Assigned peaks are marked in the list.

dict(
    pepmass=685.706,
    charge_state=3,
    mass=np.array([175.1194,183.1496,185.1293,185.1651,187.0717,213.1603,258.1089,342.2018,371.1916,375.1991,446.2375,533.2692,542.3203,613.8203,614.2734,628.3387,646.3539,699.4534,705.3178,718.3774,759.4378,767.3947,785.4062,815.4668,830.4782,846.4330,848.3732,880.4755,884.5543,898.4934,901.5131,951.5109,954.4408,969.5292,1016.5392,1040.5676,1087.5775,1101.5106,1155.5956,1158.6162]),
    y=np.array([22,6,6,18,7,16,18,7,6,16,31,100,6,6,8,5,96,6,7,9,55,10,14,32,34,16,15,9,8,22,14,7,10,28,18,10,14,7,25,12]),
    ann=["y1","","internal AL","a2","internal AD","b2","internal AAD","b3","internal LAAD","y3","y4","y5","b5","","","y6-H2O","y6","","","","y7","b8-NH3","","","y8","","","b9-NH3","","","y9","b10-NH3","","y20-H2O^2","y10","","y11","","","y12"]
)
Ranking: {"VLESLNGALAADAALLSAAER": 0.99}
Chemical formula: C88H151N25O31
Monoisotopic mass: 2054.1008 Da
Share of listed intensity explained: 73%
Bonds covered: 14 of 20
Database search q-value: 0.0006
Observed mass: 2054.096 Da

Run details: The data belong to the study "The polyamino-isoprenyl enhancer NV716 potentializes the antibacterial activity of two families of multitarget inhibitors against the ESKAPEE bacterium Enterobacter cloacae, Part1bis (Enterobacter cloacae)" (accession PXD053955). Organism: Enterobacter cloacae. Experimental condition: strain: ATCC 23355; material: cell lysate; extract: streptavidin enrichment of click-labelled proteins. The peptides come from proteins digested with trypsin. The instrument used was Q Exactive Plus. The peak lists were processed by MaxQuant, which moves fragments of known charge to their 1+ m/z.